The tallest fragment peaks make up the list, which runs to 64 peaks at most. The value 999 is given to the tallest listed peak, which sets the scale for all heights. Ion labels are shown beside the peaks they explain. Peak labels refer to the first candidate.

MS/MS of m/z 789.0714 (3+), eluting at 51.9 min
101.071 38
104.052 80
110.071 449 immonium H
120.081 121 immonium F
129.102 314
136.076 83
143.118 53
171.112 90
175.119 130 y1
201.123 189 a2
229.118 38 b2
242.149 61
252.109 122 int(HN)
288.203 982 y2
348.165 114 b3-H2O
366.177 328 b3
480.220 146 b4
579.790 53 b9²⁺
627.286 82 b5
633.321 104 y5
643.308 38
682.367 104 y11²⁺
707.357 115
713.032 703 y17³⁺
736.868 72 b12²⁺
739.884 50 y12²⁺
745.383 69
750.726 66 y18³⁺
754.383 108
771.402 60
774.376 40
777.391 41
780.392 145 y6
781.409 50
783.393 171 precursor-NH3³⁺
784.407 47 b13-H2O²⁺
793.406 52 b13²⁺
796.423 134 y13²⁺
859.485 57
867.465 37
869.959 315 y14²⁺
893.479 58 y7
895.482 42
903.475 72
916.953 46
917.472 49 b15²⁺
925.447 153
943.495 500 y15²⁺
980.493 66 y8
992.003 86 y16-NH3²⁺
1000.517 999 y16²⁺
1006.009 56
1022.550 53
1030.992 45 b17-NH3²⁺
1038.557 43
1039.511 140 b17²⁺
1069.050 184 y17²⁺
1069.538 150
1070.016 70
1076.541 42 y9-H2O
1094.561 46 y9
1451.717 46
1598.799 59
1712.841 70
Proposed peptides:
#1 DIHNFFLDRLNSIFTEDIR 0.99
Mods: none
Calculated mass: 2364.1862 Da
Precursor error: +2.6 ppm
Bonds covered: 17 of 18
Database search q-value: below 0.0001
Neutral mass: 2364.192 Da

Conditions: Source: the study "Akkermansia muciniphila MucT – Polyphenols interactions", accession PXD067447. Sampled organism(s): Akkermansia muciniphila ATCC BAA-835. Proteolysis: trypsin. Note that the data were acquired on Orbitrap Exploris 480 with HCD fragmentation.